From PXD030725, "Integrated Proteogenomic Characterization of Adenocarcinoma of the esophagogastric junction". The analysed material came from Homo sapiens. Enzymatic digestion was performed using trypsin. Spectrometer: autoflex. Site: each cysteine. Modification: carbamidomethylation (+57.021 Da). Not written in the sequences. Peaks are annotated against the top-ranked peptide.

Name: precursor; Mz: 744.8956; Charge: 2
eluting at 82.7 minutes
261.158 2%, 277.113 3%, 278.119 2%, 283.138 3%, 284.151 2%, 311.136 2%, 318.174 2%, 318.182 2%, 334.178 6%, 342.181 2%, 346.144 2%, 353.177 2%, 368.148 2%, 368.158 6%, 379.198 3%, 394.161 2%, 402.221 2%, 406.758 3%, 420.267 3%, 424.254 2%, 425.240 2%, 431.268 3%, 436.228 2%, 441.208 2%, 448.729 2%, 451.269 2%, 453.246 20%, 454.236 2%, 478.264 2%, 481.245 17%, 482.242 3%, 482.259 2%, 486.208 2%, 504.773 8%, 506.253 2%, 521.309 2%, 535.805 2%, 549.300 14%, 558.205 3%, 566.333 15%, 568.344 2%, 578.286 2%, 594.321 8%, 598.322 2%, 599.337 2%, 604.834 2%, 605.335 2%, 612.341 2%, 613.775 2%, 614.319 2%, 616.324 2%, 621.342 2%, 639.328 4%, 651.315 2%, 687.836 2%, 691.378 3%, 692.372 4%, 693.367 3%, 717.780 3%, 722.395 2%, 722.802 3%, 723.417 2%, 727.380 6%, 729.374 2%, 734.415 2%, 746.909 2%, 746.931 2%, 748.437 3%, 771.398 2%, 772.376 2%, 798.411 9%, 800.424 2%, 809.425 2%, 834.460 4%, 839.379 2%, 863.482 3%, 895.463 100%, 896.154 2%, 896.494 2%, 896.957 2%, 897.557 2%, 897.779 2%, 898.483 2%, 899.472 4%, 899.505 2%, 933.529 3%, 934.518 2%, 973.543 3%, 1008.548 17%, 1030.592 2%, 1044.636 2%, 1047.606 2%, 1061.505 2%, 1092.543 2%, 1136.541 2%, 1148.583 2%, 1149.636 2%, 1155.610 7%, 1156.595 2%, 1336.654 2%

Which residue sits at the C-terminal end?
R, arginine.

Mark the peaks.
y3 +LYR	451.269
y5 +EF	727.380
y6 +A	798.411
y7 +P	895.463
y8 +L	1008.548
y8++	504.773
y9 +F	1155.610
b3 +LGY	334.178
b4 +F	481.245
b5 +L	594.321
b6 +P	691.378
a4	453.246
a5	566.333
int FL	261.158
int YF	311.136
int GYF	368.158

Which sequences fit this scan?
#1 LGYFLPAEFLYR, 0.99

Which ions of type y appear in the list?
y3, y5, y6, y7, y8 and y9.

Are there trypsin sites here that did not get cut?
Zero.